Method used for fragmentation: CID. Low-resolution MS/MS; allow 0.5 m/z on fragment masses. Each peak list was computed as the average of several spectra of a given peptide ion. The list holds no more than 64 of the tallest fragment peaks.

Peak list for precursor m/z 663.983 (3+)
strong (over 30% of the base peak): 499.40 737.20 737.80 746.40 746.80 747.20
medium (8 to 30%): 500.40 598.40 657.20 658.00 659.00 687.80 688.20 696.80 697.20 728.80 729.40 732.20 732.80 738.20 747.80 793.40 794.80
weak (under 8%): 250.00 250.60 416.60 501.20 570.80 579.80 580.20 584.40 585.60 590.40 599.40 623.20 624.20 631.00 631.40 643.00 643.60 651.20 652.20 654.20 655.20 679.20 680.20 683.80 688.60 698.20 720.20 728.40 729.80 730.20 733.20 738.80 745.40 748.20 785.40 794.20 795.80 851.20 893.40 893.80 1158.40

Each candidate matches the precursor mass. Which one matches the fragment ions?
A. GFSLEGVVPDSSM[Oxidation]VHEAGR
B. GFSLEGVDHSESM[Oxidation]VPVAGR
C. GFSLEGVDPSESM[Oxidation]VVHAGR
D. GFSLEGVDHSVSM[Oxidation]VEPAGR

Pick B, GFSLEGVDHSESM[Oxidation]VPVAGR.

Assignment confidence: very high
Peak identities: 499.40 y5, 746.40 b14++, 737.20 b14-H2O++, 500.40 y5 M+1, 658.00 prec-H2O+++, 728.80 y14++, 697.20 b13++, 598.40 y6, 794.80 b15++, 793.40 y15++, 687.80 b13-H2O++, 579.80 b11++, 728.40 y7-NH3, 599.40 y6 M+1, 893.40 y17++, 745.40 y7, 1158.40 b11